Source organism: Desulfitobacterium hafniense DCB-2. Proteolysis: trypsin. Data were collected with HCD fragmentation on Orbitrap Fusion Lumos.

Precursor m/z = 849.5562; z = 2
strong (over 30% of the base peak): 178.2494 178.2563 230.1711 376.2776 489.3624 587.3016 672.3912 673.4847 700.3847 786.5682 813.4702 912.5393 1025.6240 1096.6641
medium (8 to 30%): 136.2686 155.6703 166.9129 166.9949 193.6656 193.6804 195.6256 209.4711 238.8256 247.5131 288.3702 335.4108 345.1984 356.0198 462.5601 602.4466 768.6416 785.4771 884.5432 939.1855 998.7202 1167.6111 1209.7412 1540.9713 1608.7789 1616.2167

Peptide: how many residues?
11 amino acid residues.

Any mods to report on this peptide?
Yes, a TMT 6/10/11-plex tag on the N-terminus and a TMT 6/10/11-plex tag on K11.

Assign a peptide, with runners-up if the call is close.
(tmt)-DQNLLVLAILK(tmt) (near certain, 99%)

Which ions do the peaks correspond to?
whole tag = 230.1711, b1 = 345.1984, y1 = 376.2776, y2 = 489.3624, b3 = 587.3016, y3 = 602.4466, a4 = 672.3912, y4 = 673.4847, b4 = 700.3847, a5 = 785.4771, y5 = 786.5682, b5 = 813.4702, a6 = 884.5432, b6 = 912.5393, y7 = 998.7202, b7 = 1025.6240, b8 = 1096.6641, b9 = 1209.7412

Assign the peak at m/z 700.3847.
Identity of m/z 700.3847: b4 - the first 4 residues (DQNL), charge 1+.

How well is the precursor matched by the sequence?
Calculated m/z: 849.5501; error: +7.2 ppm.

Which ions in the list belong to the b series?
b1, b3, b4, b5, b6, b7, b8 and b9.